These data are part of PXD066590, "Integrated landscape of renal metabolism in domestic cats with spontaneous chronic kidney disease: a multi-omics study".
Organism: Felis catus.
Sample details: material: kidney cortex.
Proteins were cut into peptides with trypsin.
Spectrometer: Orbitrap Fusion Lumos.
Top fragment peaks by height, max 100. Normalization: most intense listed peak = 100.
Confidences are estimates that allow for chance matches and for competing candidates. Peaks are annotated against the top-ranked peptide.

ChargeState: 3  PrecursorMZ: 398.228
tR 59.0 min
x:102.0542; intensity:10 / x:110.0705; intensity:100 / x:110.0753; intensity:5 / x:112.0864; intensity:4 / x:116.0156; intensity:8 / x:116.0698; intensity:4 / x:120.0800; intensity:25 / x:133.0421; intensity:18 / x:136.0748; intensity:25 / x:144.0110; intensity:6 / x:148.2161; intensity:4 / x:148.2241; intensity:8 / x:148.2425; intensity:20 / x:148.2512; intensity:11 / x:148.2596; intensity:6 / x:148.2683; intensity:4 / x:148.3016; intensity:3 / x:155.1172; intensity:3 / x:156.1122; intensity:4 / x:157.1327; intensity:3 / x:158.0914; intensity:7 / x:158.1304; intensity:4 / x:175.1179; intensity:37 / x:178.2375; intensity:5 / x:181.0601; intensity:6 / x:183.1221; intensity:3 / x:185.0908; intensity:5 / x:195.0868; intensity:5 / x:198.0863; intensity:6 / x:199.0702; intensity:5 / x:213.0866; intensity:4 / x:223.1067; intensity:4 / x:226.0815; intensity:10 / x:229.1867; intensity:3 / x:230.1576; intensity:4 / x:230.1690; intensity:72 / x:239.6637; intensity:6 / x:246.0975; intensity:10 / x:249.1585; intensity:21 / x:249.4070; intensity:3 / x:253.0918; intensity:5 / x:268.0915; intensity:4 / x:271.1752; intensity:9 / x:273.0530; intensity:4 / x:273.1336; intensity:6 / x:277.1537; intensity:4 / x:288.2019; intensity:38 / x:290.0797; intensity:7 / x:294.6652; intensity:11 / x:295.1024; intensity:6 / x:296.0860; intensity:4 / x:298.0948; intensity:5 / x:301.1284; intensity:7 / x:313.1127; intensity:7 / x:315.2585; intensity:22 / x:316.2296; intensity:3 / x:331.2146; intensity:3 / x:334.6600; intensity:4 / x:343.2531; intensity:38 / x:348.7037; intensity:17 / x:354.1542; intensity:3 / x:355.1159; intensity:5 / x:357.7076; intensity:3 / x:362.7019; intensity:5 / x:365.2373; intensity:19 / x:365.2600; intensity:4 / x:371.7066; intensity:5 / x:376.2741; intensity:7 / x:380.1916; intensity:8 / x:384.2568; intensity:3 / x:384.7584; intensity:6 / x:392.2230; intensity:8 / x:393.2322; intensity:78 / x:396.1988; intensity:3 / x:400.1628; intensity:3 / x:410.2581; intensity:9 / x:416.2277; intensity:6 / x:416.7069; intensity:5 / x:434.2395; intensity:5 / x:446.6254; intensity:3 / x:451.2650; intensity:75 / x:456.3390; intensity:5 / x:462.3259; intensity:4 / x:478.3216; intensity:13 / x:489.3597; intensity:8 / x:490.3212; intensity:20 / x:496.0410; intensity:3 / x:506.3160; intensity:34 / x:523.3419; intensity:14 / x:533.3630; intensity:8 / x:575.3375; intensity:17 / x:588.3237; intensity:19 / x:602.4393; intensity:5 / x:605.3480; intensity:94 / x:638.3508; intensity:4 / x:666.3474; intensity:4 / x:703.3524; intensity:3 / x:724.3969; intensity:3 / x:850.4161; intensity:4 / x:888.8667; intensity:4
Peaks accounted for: 110.07 -> imm H | 605.35 -> b3 | 451.27 -> y3 | 230.17 -> whole tag | 288.20 -> y2 | 343.25 -> b1 | 175.12 -> y1 | 136.07 -> imm Y | 120.08 -> imm F | 315.26 -> a1 | 249.16 -> internal YI-CO | 490.32 -> b2 | 588.32 -> y4 | 294.67 -> y4++ | 271.18 -> y2-NH3 | 392.22 -> prec-H2O+++ | 158.09 -> y1-NH3 | 301.13 -> internal HY | 273.13 -> internal HY-CO | 253.09 -> internal DH | 362.70 -> b4-H2O++ | 371.71 -> b4++ | 416.71 -> y6-H2O++ | 434.24 -> y3-NH3 | 462.33 -> a2 | 850.42 -> y6 | 277.15 -> internal YI | 112.09 -> imm R-NH3 | 703.35 -> y5 | 724.40 -> b4-H2O | 400.16 -> internal FDH
Proposed peptides: {"[TMT6plex]-IFDHYIR": "99%"}
Elemental formula: C54[13C]4H86N13[15N]O13
Calculated monoisotopic mass: 1191.6603 Da
Neutral mass: 1191.662 Da
Residues whose order the peaks leave open: none